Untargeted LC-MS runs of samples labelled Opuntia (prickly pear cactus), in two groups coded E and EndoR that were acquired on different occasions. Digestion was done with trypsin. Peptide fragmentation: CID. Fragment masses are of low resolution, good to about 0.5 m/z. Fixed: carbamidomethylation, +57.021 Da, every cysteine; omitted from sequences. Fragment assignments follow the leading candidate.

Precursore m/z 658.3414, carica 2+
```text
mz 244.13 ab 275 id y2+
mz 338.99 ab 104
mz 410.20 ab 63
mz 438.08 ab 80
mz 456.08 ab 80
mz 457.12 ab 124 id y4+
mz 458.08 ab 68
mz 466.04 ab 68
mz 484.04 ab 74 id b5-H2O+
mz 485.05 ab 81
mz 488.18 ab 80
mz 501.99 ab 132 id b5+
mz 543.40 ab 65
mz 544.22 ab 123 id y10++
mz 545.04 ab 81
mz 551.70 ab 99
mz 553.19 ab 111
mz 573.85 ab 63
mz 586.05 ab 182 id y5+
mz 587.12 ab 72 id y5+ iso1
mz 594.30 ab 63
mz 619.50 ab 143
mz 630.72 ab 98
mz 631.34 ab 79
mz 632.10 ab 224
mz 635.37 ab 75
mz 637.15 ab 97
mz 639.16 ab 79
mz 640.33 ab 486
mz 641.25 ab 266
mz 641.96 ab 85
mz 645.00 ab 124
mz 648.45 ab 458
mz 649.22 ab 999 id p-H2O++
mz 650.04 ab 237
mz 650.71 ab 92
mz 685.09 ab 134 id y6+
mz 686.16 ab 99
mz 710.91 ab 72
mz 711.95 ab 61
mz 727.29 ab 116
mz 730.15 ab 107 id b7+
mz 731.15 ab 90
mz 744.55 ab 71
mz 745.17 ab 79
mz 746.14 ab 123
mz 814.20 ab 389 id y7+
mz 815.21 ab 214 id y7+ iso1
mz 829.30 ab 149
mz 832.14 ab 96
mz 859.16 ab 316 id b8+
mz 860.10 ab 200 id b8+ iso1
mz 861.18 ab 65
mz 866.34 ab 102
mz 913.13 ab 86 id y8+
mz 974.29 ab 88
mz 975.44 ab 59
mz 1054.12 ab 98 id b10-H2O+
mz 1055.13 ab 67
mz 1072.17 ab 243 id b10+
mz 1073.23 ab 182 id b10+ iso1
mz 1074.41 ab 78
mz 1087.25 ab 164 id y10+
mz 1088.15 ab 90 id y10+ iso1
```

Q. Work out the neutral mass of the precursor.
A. 1314.668 Da, found by subtracting 1.00728 from the m/z and multiplying the difference by 2.

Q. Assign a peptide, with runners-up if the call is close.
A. LDSSVEVENVPK - confident

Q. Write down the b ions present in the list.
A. b5, b7, b8 and b10.

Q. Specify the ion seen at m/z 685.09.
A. The annotation at m/z 685.09 is y6+, which stands for the last 6 residues (VENVPK), charge 1+.

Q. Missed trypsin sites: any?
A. No missed cleavages.

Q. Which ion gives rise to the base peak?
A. At m/z 649.22: p-H2O++, corresponding to the whole peptide after loss of water.